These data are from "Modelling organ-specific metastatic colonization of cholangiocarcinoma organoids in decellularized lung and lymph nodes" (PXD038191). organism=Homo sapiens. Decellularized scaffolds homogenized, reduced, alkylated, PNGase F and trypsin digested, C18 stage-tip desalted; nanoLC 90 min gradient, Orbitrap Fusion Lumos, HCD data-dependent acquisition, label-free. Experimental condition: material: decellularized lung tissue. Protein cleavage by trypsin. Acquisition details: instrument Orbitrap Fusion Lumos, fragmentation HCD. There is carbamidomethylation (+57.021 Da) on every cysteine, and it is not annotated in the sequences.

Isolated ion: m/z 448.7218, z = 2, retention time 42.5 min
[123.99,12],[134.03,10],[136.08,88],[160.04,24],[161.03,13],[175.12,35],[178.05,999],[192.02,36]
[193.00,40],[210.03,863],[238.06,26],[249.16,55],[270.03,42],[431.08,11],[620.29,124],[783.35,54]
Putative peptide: LYGCLDR
How sure: fairly high
Modified residues: only the fixed ones; Elemental formula: C38H61N11O12S; Error: +7.6 ppm; Explained intensity: 15%; Bonds covered: 3 of 6; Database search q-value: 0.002; Protein match: Matrix metalloproteinase-23 (MMP23B, O75900); Species: Homo sapiens; Order not shown by the fragments: G3-D6
Ion assignments: Y immonium at 136.08, y1 at 175.12, a2 at 249.16, y5 at 620.29, y6 at 783.35